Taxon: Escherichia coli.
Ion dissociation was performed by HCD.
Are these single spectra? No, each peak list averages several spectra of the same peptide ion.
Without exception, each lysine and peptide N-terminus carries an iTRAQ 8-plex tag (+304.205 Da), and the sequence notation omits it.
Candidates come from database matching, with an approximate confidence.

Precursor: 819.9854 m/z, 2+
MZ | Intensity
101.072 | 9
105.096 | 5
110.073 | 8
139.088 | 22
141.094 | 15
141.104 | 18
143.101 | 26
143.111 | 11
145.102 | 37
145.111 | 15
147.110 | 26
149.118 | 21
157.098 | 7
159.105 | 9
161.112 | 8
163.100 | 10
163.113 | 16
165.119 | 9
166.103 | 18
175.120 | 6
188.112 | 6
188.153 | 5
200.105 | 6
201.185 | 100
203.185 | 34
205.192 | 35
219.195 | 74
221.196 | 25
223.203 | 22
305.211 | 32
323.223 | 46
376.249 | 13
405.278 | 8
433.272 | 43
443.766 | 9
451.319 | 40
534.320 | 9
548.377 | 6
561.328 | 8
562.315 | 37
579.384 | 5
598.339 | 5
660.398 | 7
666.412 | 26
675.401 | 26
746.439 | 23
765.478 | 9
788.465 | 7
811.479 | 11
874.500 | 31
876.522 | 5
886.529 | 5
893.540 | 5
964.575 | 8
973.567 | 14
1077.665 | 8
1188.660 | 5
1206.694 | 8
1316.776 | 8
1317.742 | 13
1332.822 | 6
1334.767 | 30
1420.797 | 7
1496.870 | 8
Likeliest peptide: QELAQVSQK (0.99)
Modified residues: only the fixed ones | Calculated mass: 1637.9562 Da | Explained intensity: 32% | Backbone bonds with an ion: 8 of 8 | Protein: Chaperone protein DnaK (dnaK, P0A6Y8) | Residues: 589-597 | Protein's organism: Escherichia coli | Residues the ladder does not order: none
Assignments: 101.07 -> immonium Q, 305.21 -> whole tag, 405.28 -> a1, 433.27 -> b1, 451.32 -> y1, 534.32 -> a2, 562.32 -> b2, 579.38 -> y2, 666.41 -> y3, 675.40 -> b3, 746.44 -> b4, 765.48 -> y4, 811.48 -> p-17^2, 874.50 -> b5, 876.52 -> y5-17, 893.54 -> y5, 964.58 -> y6, 973.57 -> b6, 1077.67 -> y7, 1188.66 -> b8, 1206.69 -> y8